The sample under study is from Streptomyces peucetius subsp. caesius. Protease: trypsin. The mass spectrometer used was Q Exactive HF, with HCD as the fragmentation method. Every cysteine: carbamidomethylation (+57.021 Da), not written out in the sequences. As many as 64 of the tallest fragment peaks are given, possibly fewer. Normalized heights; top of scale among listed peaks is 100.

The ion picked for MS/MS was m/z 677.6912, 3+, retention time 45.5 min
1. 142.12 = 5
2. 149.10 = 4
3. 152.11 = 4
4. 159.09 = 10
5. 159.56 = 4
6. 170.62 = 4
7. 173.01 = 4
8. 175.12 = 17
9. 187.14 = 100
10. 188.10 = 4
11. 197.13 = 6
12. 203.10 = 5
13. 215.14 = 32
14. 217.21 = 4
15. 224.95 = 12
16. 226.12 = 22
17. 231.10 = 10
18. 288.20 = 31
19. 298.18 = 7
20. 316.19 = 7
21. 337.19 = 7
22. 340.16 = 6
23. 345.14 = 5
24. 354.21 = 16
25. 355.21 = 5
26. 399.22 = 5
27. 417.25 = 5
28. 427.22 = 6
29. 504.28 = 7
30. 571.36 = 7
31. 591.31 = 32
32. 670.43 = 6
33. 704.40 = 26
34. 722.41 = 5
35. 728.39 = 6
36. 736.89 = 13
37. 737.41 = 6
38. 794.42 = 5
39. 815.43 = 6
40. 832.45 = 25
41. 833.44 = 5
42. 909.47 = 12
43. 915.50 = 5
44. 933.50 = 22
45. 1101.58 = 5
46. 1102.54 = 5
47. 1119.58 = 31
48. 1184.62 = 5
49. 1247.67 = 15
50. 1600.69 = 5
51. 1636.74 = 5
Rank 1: TLTENPQKWTQLSSEIR
ID confidence: very strong
Bond coverage: 13 of 16
Precursor neutral mass: 2030.052 Da
Stretches of unproven order: T1-L2, E4-N5, P6-Q7
Fragment matches: 175.12: y1, 288.20: y2, 417.25: y3, 504.28: y4, 591.31: y5, 704.40: y6, 832.45: y7, 933.50: y8, 1119.58: y9, 1247.67: y10, 736.89: y12++, 215.14: b2, 316.19: b3, 815.43: y7-NH3, 915.50: y8-H2O, 1101.58: y9-H2O, 1102.54: y9-NH3, 728.39: y12-NH3++, 197.13: b2-H2O, 298.18: b3-H2O, 427.22: b4-H2O, 187.14: a2, 203.10: internal TE-CO, 226.12: internal PQ, 231.10: internal TE, 340.16: internal NPQ, 345.14: internal TEN, 354.21: internal PQK, 159.09: imm. W